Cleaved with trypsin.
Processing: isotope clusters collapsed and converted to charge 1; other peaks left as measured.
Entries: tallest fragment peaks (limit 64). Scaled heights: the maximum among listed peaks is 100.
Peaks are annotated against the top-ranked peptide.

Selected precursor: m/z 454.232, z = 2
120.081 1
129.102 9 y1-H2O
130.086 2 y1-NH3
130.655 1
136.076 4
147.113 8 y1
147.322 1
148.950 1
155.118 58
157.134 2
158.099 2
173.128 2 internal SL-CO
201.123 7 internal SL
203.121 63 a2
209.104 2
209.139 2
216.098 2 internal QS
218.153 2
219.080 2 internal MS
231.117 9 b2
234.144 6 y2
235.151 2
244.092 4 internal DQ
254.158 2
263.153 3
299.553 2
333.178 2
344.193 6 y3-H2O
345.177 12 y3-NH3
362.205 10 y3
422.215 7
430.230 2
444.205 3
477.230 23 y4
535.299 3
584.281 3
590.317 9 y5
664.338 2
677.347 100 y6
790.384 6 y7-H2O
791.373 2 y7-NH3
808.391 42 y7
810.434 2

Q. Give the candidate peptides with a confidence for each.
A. VMSLDQSK
Probability: 0.99